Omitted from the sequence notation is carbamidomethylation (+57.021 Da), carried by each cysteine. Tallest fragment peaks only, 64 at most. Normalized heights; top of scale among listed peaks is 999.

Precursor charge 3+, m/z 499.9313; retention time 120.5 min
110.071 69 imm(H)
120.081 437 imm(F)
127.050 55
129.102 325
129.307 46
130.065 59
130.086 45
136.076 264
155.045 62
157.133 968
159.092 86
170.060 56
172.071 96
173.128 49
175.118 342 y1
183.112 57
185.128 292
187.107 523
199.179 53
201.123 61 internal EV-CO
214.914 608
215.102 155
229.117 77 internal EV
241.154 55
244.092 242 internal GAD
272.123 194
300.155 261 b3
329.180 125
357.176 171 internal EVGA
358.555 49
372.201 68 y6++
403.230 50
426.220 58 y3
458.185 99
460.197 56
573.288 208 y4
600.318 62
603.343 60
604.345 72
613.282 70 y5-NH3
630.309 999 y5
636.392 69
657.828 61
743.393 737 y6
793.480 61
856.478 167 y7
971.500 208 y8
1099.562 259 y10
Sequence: GLEVGADIIGFNHR (secure)
Mods: none
Calculated monoisotopic mass: 1496.7736 Da
Mass error: -1.0 ppm
Share of listed intensity explained: 48%
Protein: Indole-3-glycerol phosphate synthase (trpC, B9LAF4)
Residues whose order the peaks leave open: G1-E3, G5-A6, N12-H13

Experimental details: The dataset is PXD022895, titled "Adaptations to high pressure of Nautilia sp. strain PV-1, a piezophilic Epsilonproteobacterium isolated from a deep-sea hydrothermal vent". Organism: Nautilia sp. PV-1. Recorded for this sample: strain: PV-1; material: cells; genome: NZ_CP026530. The sample was digested using trypsin. Mass spectrometer: Q Exactive HF.